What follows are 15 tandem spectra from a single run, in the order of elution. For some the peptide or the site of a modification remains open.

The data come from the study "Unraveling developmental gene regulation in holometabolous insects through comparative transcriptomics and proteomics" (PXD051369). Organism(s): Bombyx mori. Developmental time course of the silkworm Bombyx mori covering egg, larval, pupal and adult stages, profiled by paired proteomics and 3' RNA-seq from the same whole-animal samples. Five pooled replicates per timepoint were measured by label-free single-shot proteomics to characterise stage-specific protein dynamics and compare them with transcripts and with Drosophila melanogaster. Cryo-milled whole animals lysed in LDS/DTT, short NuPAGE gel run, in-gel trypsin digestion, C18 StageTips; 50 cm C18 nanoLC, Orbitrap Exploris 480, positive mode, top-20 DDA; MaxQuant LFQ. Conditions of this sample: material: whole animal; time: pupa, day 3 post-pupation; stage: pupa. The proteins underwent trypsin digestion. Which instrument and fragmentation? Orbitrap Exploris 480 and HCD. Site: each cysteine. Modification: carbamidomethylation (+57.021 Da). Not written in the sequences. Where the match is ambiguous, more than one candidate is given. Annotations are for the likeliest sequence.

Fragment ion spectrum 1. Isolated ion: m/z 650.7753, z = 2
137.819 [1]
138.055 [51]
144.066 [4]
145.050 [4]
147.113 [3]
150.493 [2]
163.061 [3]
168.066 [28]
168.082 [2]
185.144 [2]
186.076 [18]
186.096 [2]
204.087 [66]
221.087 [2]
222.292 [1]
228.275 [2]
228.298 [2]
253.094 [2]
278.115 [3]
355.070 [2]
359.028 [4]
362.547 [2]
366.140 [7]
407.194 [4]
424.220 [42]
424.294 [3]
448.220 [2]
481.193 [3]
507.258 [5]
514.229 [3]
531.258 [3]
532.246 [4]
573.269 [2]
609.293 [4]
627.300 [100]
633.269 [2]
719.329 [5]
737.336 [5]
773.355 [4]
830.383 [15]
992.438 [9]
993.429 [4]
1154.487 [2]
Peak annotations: no assignments
Peptide matches: unassigned

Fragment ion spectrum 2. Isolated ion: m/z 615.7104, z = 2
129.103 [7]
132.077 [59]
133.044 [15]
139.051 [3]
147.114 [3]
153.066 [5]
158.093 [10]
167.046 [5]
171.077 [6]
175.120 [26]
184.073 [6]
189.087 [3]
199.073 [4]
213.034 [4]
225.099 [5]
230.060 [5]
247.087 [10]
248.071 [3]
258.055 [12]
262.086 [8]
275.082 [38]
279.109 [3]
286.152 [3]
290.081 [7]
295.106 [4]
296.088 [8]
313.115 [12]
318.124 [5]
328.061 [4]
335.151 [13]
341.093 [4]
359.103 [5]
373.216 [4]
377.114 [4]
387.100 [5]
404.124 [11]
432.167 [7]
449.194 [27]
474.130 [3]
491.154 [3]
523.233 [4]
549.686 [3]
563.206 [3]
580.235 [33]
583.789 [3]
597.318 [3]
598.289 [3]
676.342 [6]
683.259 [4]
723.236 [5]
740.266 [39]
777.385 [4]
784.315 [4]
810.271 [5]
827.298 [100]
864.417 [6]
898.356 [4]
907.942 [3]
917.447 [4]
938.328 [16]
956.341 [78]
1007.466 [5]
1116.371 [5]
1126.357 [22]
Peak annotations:
- immonium C(cam), 133.044
- y1-NH3, 158.093
- y1, 175.120
- internal SC-H2O, 230.060
- a2, 247.087
- internal SC, 248.071
- b2-NH3, 258.055
- internal CE-CO, 262.086
- b2, 275.082
- internal CE, 290.081
- y2-NH3, 318.124
- y2, 335.151
- internal CES-H2O, 359.103
- internal CES, 377.114
- b3-NH3, 387.100
- b3, 404.124
- y3-NH3, 432.167
- y3, 449.194
- b4-NH3, 474.130
- b4, 491.154
- y8-H2O²⁺, 549.686
- y4-NH3, 563.206
- y4, 580.235
- y5-NH3, 723.236
- y5, 740.266
- y6-NH3, 810.271
- y6, 827.298
- y7-H2O, 938.328
- y7, 956.341
- y8, 1116.371
Peptide matches:
1. NCESCMNCR (99%)

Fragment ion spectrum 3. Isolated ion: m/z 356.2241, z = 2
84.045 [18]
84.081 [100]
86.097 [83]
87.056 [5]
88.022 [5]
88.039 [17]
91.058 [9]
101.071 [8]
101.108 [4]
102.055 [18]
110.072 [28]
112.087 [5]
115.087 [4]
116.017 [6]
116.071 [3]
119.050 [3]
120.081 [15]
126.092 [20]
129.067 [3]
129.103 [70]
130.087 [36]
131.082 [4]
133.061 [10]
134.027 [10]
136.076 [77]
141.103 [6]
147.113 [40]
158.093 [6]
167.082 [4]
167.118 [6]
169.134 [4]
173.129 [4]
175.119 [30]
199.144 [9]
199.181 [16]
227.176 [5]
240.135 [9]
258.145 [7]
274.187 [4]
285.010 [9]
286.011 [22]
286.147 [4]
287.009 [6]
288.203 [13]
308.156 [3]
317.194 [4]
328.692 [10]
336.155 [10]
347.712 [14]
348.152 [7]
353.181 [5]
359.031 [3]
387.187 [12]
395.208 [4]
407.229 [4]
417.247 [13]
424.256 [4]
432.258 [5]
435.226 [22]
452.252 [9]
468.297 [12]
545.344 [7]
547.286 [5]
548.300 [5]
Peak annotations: no assignments
Peptide matches: unknown

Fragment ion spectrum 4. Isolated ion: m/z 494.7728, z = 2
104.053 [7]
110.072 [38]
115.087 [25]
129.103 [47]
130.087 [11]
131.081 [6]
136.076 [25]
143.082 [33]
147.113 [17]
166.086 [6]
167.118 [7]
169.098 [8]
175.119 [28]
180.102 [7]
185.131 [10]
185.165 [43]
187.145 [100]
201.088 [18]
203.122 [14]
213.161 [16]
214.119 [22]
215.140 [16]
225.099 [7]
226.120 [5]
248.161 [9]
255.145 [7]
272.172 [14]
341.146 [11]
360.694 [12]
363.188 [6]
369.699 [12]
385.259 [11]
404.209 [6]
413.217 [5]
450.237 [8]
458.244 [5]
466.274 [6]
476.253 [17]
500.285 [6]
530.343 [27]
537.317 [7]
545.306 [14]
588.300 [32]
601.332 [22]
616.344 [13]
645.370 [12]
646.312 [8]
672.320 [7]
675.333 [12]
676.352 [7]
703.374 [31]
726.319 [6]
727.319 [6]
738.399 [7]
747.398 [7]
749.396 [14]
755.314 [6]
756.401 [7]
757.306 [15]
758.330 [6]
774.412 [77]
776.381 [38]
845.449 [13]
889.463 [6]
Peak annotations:
- y1-H2O, 129.103
- y1-NH3, 130.087
- y1, 147.113
- a2, 185.165
- b2, 213.161
- y2, 248.161
- y3, 363.188
- y5, 588.300
- y6, 675.333
- y7, 776.381
- y8, 889.463
Peptide matches:
1. VLTSPQDTK (90%)

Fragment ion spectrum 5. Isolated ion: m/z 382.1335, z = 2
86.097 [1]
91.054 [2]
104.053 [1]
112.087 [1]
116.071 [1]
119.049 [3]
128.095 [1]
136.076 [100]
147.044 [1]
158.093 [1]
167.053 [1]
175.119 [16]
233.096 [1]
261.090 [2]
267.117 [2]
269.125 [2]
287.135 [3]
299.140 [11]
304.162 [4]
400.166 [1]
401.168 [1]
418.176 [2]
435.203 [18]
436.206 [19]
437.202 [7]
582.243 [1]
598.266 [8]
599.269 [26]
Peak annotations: no assignments
Peptide matches: no confident match

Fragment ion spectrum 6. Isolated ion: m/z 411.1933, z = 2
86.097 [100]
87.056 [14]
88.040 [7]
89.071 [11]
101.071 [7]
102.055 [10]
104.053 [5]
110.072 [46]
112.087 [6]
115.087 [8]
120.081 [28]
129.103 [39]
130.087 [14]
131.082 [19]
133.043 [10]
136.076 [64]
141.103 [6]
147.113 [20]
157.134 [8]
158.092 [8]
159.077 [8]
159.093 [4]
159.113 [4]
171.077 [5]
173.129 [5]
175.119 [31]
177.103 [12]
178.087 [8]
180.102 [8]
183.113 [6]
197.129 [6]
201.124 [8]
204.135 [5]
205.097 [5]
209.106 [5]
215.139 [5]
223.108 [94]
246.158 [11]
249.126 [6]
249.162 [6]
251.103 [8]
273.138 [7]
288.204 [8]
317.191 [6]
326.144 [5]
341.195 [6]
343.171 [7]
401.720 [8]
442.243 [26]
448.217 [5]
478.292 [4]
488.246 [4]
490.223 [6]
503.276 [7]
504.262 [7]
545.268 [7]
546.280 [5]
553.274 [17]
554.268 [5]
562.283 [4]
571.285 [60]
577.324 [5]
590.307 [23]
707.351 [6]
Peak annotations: no assignments
Peptide matches: not identified

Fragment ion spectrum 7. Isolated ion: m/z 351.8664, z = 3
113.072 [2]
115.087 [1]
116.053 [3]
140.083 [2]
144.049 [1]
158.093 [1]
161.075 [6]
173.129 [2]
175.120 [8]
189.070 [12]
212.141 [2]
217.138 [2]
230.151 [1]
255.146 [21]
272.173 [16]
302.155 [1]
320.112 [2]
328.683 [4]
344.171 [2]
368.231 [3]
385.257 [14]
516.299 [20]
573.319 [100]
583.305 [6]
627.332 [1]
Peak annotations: no assignments
Peptide matches: no confident match

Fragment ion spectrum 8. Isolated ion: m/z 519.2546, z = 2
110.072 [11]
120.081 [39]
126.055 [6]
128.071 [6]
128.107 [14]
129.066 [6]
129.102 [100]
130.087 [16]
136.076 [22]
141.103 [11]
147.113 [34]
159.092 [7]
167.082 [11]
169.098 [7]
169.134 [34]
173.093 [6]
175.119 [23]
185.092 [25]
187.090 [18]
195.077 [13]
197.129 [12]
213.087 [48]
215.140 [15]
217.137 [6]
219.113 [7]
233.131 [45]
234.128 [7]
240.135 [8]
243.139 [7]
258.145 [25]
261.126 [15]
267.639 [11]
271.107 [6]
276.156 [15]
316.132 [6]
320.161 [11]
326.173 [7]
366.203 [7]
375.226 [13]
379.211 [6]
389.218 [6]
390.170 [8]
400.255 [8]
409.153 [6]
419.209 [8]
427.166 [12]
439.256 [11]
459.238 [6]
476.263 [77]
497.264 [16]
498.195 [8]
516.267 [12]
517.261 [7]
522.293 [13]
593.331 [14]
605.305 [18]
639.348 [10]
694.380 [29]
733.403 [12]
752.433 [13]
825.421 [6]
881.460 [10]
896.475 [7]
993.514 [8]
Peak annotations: no assignments
Peptide matches: not identified

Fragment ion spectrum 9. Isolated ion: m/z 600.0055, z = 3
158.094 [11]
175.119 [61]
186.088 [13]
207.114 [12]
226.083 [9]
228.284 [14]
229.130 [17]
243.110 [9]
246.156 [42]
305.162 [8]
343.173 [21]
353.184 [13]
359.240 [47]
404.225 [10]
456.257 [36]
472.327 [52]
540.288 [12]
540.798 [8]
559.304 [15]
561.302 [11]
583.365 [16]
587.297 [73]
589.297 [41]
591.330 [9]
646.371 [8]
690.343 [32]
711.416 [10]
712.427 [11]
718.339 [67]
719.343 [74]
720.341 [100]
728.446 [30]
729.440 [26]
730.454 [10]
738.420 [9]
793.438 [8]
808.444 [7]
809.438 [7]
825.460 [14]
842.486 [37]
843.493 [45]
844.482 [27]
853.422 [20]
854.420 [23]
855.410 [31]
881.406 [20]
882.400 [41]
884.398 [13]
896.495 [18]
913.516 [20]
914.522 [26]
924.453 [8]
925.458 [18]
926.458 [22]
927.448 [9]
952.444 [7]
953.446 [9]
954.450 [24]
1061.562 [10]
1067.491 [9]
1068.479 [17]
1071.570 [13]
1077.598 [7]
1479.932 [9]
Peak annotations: no assignments
Peptide matches: unknown
Part of the spectrum fits: RGEIMMYANQQLLAR (3+, m/z 598.64): y1 175.119, y2 246.156, b3 343.173, y3 359.240, b4 456.257, y4 472.327, b5 587.297, b6 718.339, y6 728.446, y7 842.486, b7 881.406, y8 913.516, b8 952.444

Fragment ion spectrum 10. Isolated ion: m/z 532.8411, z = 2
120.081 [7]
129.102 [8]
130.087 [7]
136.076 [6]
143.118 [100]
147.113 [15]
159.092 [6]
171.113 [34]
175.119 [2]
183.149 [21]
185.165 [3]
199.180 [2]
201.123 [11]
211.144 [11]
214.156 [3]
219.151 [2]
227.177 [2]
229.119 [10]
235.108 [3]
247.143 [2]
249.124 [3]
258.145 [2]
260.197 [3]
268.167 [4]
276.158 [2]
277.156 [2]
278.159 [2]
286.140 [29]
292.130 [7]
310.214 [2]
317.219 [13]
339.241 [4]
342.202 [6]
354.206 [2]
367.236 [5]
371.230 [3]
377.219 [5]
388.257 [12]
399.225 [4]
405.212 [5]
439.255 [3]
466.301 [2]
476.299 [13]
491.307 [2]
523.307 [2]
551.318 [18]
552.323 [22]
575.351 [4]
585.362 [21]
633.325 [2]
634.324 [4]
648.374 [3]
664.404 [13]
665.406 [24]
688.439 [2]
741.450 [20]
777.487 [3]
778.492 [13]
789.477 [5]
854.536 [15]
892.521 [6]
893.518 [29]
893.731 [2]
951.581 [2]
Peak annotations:
- y1-H2O, 129.102
- y1-NH3, 130.087
- y1, 147.113
- a2, 183.149
- b2, 211.144
- y2-H2O, 258.145
- internal PLG, 268.167
- y2, 276.158
- internal PVL, 310.214
- internal VLE, 342.202
- internal PLGV, 367.236
- y7²⁺, 371.230
- internal PVLE, 439.255
- y9²⁺, 476.299
- y5, 585.362
- y7, 741.450
- y8, 854.536
- y9, 951.581
Peptide matches:
1. LPLGVPVLEK (90%)
Likely co-fragmented peptide: GLDLIYAGIK (2+, m/z 531.81): b2 171.113, y2 260.197, b3 286.140, y3 317.219, y4 388.257, b4 399.225, y5 551.318, y6 664.404, y7 777.487

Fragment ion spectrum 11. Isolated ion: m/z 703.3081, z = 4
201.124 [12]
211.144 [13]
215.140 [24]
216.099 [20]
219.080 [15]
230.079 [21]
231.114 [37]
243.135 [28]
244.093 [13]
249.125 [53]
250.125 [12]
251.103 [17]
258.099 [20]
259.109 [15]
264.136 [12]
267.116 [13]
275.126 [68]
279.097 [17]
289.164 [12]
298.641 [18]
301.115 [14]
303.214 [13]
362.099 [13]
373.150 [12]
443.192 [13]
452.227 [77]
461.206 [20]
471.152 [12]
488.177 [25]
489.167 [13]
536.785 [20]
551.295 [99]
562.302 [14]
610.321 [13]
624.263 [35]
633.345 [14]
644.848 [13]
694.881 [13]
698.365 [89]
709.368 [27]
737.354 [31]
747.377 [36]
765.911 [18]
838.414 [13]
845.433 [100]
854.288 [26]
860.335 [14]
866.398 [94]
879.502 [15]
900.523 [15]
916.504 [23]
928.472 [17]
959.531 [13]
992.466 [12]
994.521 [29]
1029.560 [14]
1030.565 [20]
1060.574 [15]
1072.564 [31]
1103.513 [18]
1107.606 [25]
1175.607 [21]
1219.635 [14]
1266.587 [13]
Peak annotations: no assignments
Peptide matches: none found

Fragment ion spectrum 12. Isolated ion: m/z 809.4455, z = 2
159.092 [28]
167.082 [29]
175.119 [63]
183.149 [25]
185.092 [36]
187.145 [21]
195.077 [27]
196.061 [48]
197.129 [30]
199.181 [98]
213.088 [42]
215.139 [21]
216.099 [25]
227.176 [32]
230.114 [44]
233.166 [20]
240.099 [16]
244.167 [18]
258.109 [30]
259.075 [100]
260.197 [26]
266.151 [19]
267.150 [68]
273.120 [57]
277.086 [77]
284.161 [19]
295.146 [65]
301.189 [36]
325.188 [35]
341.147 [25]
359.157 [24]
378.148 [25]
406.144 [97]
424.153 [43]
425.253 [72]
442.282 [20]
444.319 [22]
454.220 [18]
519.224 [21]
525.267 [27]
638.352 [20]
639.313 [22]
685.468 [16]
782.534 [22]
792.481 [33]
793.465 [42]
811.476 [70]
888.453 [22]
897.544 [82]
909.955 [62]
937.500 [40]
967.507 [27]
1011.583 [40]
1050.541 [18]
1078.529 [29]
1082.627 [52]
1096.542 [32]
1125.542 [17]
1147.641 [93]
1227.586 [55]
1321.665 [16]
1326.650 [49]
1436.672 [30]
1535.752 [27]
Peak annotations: no assignments
Peptide matches: unidentified

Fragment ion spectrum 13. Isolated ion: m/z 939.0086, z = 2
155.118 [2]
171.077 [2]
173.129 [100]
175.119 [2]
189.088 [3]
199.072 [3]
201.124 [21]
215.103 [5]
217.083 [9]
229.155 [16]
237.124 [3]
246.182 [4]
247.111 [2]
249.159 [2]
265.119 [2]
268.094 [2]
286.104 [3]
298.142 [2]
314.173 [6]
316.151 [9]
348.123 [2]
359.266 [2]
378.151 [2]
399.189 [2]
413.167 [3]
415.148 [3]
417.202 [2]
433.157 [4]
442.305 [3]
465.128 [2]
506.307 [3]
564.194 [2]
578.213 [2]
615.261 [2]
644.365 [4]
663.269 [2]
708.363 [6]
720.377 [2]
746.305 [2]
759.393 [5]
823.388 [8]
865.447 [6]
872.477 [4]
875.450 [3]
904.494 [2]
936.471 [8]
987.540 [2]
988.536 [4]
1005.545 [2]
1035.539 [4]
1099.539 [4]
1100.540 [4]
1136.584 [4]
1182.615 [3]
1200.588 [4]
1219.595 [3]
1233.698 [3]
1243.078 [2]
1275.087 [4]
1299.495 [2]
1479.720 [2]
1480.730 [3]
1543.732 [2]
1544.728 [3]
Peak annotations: no assignments
Peptide matches: no confident match
Part of the spectrum fits: TVDTSEM[Oxidation]VMMKDDLTYLDSDM[Oxidation]LVK (3+, m/z 938.09): b2 201.124, y2 246.182, b3 316.151, y3 359.266, y6 708.363, y7 823.388, y8 936.471, y9 1099.539, y10 1200.588

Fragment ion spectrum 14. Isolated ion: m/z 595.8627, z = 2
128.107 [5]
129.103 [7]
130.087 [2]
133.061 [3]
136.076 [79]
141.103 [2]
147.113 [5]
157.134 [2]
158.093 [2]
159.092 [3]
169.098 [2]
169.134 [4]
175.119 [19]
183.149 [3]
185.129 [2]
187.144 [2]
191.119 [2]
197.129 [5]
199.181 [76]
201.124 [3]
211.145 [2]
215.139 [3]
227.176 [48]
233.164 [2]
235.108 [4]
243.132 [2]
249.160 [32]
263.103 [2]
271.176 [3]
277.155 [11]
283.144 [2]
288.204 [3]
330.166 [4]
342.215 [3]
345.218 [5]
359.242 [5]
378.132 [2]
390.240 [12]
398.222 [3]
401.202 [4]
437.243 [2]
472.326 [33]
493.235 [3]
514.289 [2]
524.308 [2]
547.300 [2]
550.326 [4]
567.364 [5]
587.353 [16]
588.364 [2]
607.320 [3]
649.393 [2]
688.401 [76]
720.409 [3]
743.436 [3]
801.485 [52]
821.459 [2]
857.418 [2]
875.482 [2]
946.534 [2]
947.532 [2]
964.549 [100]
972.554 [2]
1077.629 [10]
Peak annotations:
- immonium Y, 136.076
- internal LA-CO, 157.134
- y1-NH3, 158.093
- y1, 175.119
- internal LA, 185.129
- internal IT-CO, 187.144
- internal IT-H2O, 197.129
- a2, 199.181
- internal IT, 215.139
- b2, 227.176
- internal LY-CO, 249.160
- y2-NH3, 271.176
- internal LY, 277.155
- y2, 288.204
- internal ITD, 330.166
- y3-NH3, 342.215
- y3, 359.242
- b3, 390.240
- internal TDLA, 401.202
- y4, 472.326
- y5, 587.353
- y6, 688.401
- y7, 801.485
- y8-H2O, 946.534
- y8-H2O+i, 947.532
- y8, 964.549
- y9, 1077.629
Peptide matches:
1. LLYITDLAIR (99%)

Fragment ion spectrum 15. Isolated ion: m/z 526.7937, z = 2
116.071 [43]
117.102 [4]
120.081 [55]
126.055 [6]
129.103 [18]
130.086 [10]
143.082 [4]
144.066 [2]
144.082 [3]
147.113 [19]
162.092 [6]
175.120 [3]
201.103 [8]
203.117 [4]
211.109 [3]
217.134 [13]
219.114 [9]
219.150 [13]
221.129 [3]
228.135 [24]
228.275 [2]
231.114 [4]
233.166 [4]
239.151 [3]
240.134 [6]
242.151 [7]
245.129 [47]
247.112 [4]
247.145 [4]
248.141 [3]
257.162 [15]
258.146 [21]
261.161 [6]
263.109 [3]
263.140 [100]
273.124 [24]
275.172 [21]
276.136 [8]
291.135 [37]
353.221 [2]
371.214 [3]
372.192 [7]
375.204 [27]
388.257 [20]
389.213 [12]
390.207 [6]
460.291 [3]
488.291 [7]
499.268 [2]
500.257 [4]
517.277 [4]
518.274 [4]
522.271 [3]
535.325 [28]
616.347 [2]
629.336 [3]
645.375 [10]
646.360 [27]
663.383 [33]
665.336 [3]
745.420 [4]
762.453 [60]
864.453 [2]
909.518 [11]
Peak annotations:
- immonium F, 120.081
- y1-H2O, 129.103
- y1-NH3, 130.086
- y1, 147.113
- a2, 248.141
- y2-H2O, 257.162
- y2-NH3, 258.146
- y2, 275.172
- b2, 276.136
- internal ELF-H2O, 372.192
- y3, 388.257
- internal ELF, 390.207
- b4-H2O, 500.257
- y4, 535.325
- b5, 665.336
Peptide matches:
1. M[Oxidation]KELFLQK (80%)